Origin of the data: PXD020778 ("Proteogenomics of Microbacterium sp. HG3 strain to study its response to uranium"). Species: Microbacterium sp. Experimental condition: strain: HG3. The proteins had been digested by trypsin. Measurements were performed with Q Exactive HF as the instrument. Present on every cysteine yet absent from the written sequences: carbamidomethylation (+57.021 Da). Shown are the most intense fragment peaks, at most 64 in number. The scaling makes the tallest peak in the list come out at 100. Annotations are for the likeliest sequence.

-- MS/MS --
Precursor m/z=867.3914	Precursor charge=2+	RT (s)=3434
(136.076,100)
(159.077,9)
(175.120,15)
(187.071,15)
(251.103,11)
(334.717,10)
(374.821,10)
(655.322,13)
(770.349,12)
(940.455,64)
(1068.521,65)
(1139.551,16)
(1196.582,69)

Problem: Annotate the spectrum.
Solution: y1+ at 175.120 | y5+ at 655.322 | y6+ at 770.349 | y8+ at 940.455 | y10+ at 1068.521 | y11+ at 1139.551 | y12+ at 1196.582 | b2+ at 187.071 | a2+ at 159.077 | internal-YS at 251.103 | imm Y at 136.076

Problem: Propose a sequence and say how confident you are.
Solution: GEYSTGAGAGIDVYSMR (confidence 99%)

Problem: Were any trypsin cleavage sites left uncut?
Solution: There are none.